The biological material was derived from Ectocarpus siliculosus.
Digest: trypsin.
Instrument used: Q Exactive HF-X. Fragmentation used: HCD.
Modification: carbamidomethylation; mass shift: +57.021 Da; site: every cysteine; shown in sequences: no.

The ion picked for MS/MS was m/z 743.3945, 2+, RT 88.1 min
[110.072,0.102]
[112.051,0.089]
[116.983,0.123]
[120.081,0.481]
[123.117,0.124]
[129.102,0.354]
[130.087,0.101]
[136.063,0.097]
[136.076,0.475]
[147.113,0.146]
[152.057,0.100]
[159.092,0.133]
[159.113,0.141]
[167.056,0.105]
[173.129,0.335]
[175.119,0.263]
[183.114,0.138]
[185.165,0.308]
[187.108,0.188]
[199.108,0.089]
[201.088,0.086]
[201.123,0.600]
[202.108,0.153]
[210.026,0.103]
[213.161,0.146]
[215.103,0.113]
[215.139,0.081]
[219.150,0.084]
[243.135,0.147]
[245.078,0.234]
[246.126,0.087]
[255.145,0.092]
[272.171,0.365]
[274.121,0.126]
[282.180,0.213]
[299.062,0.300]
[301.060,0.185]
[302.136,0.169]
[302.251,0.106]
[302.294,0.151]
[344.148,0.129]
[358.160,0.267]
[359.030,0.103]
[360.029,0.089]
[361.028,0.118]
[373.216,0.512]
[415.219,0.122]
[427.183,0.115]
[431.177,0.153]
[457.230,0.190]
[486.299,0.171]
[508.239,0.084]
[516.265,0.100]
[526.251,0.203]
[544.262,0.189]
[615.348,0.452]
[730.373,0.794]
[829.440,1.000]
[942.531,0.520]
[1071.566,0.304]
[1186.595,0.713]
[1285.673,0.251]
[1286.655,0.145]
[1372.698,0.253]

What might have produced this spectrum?
* ISVDELVDEITPR [almost certain]

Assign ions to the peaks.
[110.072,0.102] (n/a)
[112.051,0.089] (n/a)
[116.983,0.123] (n/a)
[120.081,0.481] (n/a)
[123.117,0.124] (n/a)
[129.102,0.354] (n/a)
[130.087,0.101] (n/a)
[136.063,0.097] (n/a)
[136.076,0.475] (n/a)
[147.113,0.146] (n/a)
[152.057,0.100] (n/a)
[159.092,0.133] (n/a)
[159.113,0.141] (internal-SV-CO)
[167.056,0.105] (n/a)
[173.129,0.335] (a2)
[175.119,0.263] (y1)
[183.114,0.138] (b2-H2O)
[185.165,0.308] (internal-LV-CO)
[187.108,0.188] (internal-SV)
[199.108,0.089] (internal-TP)
[201.088,0.086] (n/a)
[201.123,0.600] (b2)
[202.108,0.153] (n/a)
[210.026,0.103] (n/a)
[213.161,0.146] (internal-LV)
[215.103,0.113] (internal-VD)
[215.139,0.081] (internal-IT)
[219.150,0.084] (n/a)
[243.135,0.147] (internal-EL)
[245.078,0.234] (internal-DE)
[246.126,0.087] (n/a)
[255.145,0.092] (y2-NH3)
[272.171,0.365] (y2)
[274.121,0.126] (n/a)
[282.180,0.213] (b3-H2O)
[299.062,0.300] (n/a)
[301.060,0.185] (n/a)
[302.136,0.169] (internal-SVD)
[302.251,0.106] (n/a)
[302.294,0.151] (n/a)
[344.148,0.129] (internal-VDE)
[358.160,0.267] (internal-DEL)
[359.030,0.103] (n/a)
[360.029,0.089] (n/a)
[361.028,0.118] (n/a)
[373.216,0.512] (y3)
[415.219,0.122] (b4)
[427.183,0.115] (n/a)
[431.177,0.153] (internal-SVDE)
[457.230,0.190] (internal-VDEL)
[486.299,0.171] (y4)
[508.239,0.084] (n/a)
[516.265,0.100] (a5)
[526.251,0.203] (b5-H2O)
[544.262,0.189] (b5)
[615.348,0.452] (y5)
[730.373,0.794] (y6)
[829.440,1.000] (y7)
[942.531,0.520] (y8)
[1071.566,0.304] (y9)
[1186.595,0.713] (y10)
[1285.673,0.251] (y11)
[1286.655,0.145] (n/a)
[1372.698,0.253] (y12)

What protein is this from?
Transcription and mRNA export factor ENY2 (Esi_0029_0142, D7FVF5), residues 64 to 76.